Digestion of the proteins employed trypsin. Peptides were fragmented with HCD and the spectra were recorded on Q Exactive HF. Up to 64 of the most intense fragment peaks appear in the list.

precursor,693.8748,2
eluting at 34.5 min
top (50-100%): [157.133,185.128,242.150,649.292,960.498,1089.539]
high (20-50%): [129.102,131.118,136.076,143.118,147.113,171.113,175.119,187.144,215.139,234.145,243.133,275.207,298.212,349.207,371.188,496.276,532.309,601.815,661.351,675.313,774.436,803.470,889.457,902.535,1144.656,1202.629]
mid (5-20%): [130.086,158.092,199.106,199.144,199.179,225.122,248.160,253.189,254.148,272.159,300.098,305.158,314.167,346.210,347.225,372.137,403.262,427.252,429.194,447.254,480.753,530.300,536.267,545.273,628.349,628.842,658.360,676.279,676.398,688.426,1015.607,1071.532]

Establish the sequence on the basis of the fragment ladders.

The precursor at m/z 693.8748, charge 2+, has a neutral mass of 1385.735 Da.

y series read C-terminus first; origin at water plus a proton (19.018):
y1 147.113: +128.095 = K
y2 275.207: +128.094 = K
y3 403.262: +128.055 = Q
y4 532.309: +129.047 = E
y5 661.351: +129.042 = E
y6 774.436: +113.085 = L/I
y7 889.457: +115.021 = D
y8 960.498: +71.041 = A
y9 1089.539: +129.041 = E
y10 1202.629: +113.090 = L/I
Going from the last y ion to the whole peptide (MH+): 184.11 = a gap consistent with A + L/I

b ions in order from the N-terminus, measured from a proton (1.007):
b2 185.128: +184.121 = a gap consistent with A + L/I
b3 298.212: +113.084 = L/I
b4 427.252: +129.040 = E

From these steps alone: <184.121>LEADLEEQKK. Any L could be I.

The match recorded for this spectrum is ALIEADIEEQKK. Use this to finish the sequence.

AL accounts for the 184.121 gap (calc. 184.121).
The peptide's calculated mass is 1385.740 Da.

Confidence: confident, 99%
Labelled peaks: 185.128 is b2; 960.498 is y8; 1089.539 is y9; 157.133 is a2; 243.133 is int. IE; 889.457 is y7; 601.815 is y10++; 129.102 is y1-H2O; 147.113 is y1; 661.351 is y5; 1202.629 is y10; 774.436 is y6; 215.139 is int. IE-CO; 298.212 is b3; 532.309 is y4; 275.207 is y2; 536.267 is y9-H2O++; 1071.532 is y9-H2O; 225.122 is int. IE-H2O; 545.273 is y9++; 130.086 is y1-NH3; 480.753 is y8++; 427.252 is b4; 429.194 is int. IEAD; 403.262 is y3; 658.360 is y11++